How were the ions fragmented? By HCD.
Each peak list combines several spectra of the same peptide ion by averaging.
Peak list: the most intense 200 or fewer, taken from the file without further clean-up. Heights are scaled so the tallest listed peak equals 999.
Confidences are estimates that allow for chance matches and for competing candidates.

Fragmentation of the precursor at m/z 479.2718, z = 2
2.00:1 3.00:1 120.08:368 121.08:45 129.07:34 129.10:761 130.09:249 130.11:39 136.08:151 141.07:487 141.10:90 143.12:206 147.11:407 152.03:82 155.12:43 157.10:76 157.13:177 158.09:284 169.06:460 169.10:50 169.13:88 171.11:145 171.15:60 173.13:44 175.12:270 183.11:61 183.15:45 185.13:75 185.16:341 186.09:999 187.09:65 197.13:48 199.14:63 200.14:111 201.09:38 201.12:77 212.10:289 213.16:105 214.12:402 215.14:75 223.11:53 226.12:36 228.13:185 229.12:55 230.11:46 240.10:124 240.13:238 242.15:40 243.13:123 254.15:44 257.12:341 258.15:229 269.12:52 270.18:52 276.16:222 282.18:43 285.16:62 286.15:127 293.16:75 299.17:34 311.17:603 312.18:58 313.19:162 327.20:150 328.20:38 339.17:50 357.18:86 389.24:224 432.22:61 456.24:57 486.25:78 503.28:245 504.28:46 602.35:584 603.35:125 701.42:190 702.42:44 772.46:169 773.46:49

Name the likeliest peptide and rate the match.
{"ANAVVNLEK": "99%"}

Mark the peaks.
y1-H2O at 129.10; y1-NH3 at 130.09; y1-H2O M+1 at 130.11; internal-AV-CO at 143.12; y1 at 147.11; a2 at 158.09; b2-NH3 at 169.06; internal-AV at 171.11; internal-VV-CO at 171.15; b2 at 186.09; b2 M+1 at 187.09; internal-VV at 199.14; internal-NL-CO at 200.14; internal-VN at 214.12; internal-LE-CO at 215.14; internal-NL at 228.13; b3-NH3 at 240.10; internal-LE at 243.13; b3 at 257.12; y2-H2O at 258.15; internal-AVV at 270.18; y2 at 276.16; internal-NAV at 285.16; internal-VVN at 313.19; internal-VNL at 327.20; internal-VNL M+1 at 328.20; b4-NH3 at 339.17; internal-NLE at 357.18; y3 at 389.24; internal-VNLE at 456.24; y4-NH3 at 486.25; y4 at 503.28; y4 M+1 at 504.28; y5 at 602.35; y5 M+1 at 603.35; y6 at 701.42; y6 M+1 at 702.42; y7 at 772.46; y7 M+1 at 773.46

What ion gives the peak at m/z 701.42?
The ion y6 gives the peak at m/z 701.42; it corresponds to the last 6 residues (VVNLEK), charge 1+.

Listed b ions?
b2 and b3.

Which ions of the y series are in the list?
y1, y2, y3, y4, y5, y6 and y7.